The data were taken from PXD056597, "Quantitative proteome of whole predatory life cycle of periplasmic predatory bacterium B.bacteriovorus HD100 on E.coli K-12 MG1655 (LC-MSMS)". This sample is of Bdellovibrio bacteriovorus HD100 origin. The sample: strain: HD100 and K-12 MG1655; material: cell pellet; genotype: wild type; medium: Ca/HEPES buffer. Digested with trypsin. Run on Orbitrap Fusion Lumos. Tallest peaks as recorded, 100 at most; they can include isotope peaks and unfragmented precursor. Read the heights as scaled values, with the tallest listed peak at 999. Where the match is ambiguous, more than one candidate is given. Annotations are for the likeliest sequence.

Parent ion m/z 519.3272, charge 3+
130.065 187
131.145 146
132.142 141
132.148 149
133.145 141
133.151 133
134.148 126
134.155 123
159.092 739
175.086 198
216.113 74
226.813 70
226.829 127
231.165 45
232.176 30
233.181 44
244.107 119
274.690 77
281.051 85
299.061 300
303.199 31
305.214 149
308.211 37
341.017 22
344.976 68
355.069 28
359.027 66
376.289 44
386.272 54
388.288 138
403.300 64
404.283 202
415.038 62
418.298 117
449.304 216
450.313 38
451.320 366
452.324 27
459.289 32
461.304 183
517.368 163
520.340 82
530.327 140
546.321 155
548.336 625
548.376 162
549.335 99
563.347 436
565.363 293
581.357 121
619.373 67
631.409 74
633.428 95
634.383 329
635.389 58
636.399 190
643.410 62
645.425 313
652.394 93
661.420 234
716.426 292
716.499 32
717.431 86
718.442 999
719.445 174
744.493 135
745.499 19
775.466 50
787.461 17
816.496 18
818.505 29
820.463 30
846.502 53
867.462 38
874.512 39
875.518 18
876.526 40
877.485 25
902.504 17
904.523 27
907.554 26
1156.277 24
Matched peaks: y1 451.320, y2 548.376, y2++ 274.690, b1 418.298, b2 517.368, b3 645.425, b4 744.493, b5 907.554, y3-H2O 631.409, a4 716.499, whole tag 305.214, reporter ion 131.145, reporter ion 132.142, reporter ion 132.148, reporter ion 133.145, reporter ion 133.151, reporter ion 134.148, reporter ion 134.155, y1 M+1 452.324, b4 M+1 745.499
Top hit: (+304.21)-LVQVYTPK(+304.21) (confidence 0.99)
Mods: a TMTpro tag on the N-terminus and a TMTpro tag on K8 | Elemental formula: C61[13C]14H124N12[15N]4O18 | Calculated monoisotopic mass: 1554.9631 Da | Explained intensity: 24% | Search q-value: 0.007 | Species: Bdellovibrio bacteriovorus | Stretches of unproven order: none